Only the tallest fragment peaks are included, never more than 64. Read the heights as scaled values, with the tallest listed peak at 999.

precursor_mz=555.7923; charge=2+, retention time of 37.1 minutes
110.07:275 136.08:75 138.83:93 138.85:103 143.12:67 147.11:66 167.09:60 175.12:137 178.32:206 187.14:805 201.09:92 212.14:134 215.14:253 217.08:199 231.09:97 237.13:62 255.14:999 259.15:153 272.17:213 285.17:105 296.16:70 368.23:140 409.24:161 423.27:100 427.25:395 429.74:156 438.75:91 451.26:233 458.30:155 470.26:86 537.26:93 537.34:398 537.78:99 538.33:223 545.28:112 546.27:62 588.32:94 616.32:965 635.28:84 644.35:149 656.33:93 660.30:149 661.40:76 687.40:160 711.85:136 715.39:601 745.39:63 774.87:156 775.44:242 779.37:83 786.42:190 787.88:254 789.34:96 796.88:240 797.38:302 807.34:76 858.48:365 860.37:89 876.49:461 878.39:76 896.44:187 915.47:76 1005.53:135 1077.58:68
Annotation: {"a2": 187.14, "b8": 876.49, "b8-18": 858.48, "y7": 797.38, "immonium H": 110.07, "b2": 215.14, "b7": 775.44, "b4": 451.26, "y2-18": 217.08, "y8": 896.44, "b8-18^2": 429.74, "b9": 1005.53, "a4": 423.27, "b8^2": 438.75, "y7-18": 779.37, "b6": 661.40}
Sequences that fit: {"TIVHPLNTES": "very high"}
Modified residues: none; Formula: C48H79N13O17; Monoisotopic mass: 1109.5717 Da; Mass error: -1.5 ppm; Intensity explained: 32%; Specificity: one end was not made by the enzyme

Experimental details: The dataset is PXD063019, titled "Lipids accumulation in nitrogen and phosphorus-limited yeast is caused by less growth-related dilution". Species in the dataset: Yarrowia lipolytica and Rhodotorula toruloides. Enzymatic digestion was performed using trypsin. Fragmentation technique: HCD.